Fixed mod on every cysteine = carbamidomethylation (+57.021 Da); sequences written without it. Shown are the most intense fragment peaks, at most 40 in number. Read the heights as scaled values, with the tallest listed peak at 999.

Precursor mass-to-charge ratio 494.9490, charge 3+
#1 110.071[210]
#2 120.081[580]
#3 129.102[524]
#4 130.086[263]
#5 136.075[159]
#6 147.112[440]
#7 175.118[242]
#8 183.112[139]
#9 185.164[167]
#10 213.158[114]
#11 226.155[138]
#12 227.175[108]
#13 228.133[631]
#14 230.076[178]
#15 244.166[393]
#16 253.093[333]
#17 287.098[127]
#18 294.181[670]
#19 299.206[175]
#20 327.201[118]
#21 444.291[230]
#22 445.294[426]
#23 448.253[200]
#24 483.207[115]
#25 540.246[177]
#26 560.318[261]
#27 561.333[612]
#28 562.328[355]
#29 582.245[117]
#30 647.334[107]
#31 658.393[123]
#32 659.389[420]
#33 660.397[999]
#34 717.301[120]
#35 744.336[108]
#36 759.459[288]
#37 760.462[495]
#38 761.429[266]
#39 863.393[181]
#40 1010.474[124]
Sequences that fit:
1. DHTIDKIVLGFPK, probability 99%
PTMs: none
Molecular formula: C69H111N17O19
Theoretical neutral mass: 1481.8242 Da
Backbone bonds with an ion: 7 of 12
Peak identities:
147.112 → y1
244.166 → y2
448.253 → y4
561.333 → y5
660.397 → y6
253.093 → b2
582.245 → b5
129.102 → y1-H2O
130.086 → y1-NH3
226.155 → y2-H2O
110.071 → imm(H)
120.081 → imm(F)

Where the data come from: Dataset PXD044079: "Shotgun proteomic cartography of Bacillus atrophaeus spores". Species: Bacillus atrophaeus ATCC 9372. Conditions of this sample: strain: ATCC 9372; material: spores; extract: SDS-PAGE single band, trypsin digest. Proteolysis was carried out with trypsin. The data come from Q Exactive HF.